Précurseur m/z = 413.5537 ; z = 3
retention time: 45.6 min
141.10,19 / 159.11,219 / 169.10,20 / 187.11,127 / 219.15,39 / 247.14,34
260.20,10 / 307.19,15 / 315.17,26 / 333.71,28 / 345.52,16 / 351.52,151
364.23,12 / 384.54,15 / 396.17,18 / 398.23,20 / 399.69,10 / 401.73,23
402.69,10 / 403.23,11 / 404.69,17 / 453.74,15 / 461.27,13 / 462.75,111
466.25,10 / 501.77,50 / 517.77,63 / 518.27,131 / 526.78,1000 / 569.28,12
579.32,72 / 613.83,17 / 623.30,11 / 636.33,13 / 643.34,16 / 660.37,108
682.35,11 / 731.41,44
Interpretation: SVQEEGHALLR 90%
Chemical formula: C52H87N17O18
Theoretical neutral mass: 1237.6415 Da
Precursor error: -1.8 ppm
Share of listed intensity explained: 76%
Bond coverage: 5 of 10
Fragment ions: 159.11 a2 | 169.10 b2-H2O | 187.11 b2 | 315.17 b3 | 333.71 y6²⁺ | 351.52 y9³⁺ | 384.54 y10³⁺ | 398.23 y7²⁺ | 453.74 y8-H2O²⁺ | 462.75 y8²⁺ | 517.77 y9-H2O²⁺ | 518.27 y9-NH3²⁺ | 526.78 y9²⁺

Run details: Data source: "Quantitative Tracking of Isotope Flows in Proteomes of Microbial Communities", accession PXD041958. Experimental condition: organism: acid mine drainage microbial community; material: biofilm; time: time point 0; setting: laboratory bioreactor, 40 °C, aerobic. Enzyme used for proteolysis: trypsin. The instrument in this experiment was LTQ Orbitrap Velos; ions were fragmented by CID.